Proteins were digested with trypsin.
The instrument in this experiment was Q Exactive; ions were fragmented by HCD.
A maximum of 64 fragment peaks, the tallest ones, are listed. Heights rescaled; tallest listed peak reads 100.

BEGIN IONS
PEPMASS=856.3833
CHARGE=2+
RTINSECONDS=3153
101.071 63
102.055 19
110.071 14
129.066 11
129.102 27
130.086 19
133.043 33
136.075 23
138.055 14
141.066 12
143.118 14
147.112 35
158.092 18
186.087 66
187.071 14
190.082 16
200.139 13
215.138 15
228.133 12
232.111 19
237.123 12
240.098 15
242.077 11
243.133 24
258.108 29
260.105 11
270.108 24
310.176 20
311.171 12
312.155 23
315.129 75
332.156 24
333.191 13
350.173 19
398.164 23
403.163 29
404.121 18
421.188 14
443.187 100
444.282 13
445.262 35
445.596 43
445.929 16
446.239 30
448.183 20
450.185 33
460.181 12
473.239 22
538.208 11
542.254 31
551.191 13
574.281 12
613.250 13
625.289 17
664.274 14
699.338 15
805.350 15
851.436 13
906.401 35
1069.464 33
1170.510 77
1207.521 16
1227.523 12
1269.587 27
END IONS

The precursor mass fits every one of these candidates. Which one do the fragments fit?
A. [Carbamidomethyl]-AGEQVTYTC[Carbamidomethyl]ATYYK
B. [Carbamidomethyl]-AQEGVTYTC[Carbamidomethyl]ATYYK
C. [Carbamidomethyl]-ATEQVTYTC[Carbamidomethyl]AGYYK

The answer is [Carbamidomethyl]-AGEQVTYTC[Carbamidomethyl]ATYYK, option A. In terms of matched b and y ions, the counts are 14 for A, 12 for B and 4 for C.

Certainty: probable, 90%
Matched peaks:
ion	m/z
a1	101.071
imm(E)	102.055
b1	129.066
y1-H2O	129.102
y1-NH3	130.086
imm(C(cam))	133.043
imm(Y)	136.075
y1	147.112
a2	158.092
b2	186.087
internal GE	187.071
internal QV-CO	200.139
internal QV	228.133
internal EQ-H2O	240.098
internal EQ	258.108
y2	310.176
b3	315.129
b4	443.187
y3	473.239
b5	542.254
y4	574.281
b6-H2O	625.289
y6	805.350
y7	906.401
y8	1069.464
y9	1170.510
y10	1269.587